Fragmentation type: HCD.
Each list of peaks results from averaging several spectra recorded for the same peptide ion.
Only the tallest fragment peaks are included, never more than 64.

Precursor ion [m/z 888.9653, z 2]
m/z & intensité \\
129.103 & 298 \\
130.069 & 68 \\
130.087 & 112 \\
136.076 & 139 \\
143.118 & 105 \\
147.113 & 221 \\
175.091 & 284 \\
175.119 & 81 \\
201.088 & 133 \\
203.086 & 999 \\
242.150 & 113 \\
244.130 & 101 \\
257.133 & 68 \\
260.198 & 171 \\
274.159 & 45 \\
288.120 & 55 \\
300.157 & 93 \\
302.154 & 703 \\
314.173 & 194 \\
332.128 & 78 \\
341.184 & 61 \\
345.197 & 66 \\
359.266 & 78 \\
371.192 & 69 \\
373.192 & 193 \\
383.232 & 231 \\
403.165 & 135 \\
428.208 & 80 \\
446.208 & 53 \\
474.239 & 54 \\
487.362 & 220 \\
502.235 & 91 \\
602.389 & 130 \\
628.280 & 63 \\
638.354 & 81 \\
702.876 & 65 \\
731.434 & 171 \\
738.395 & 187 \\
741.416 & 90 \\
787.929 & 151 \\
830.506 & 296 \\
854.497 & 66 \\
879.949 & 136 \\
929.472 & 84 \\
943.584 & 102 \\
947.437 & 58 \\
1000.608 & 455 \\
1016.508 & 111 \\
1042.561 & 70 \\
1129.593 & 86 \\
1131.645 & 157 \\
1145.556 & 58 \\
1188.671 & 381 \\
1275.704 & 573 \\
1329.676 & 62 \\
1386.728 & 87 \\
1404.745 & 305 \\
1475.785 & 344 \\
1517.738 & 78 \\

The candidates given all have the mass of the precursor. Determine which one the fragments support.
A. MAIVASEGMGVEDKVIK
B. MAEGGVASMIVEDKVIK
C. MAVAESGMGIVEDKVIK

Answer: C, MAVAESGMGIVEDKVIK. Looking at matched b and y ions, we get 11 for A, 13 for B and 24 for C.

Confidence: near certain
Ion assignments: 129.103 is y1-H2O | 130.087 is y1-NH3 | 147.113 is y1 | 175.091 is a2 | 201.088 is int AE | 203.086 is b2 | 242.150 is int AVA | 244.130 is int DK | 260.198 is y2 | 274.159 is a3 | 288.120 is int AES | 300.157 is int VAE | 302.154 is b3 | 345.197 is a4 | 359.266 is y3 | 371.192 is int AVAE | 373.192 is b4 | 474.239 is a5 | 487.362 is y4 | 502.235 is b5 | 602.389 is y5 | 628.280 is b7-H2O | 638.354 is y12²⁺ | 702.876 is y13²⁺ | 731.434 is y6 | 738.395 is y14²⁺ | 787.929 is y15²⁺ | 830.506 is y7 | 943.584 is y8 | 947.437 is b10 | 1000.608 is y9 | 1131.645 is y10 | 1188.671 is y11 | 1275.704 is y12 | 1386.728 is y13-H2O | 1404.745 is y13 | 1475.785 is y14 | 1517.738 is b15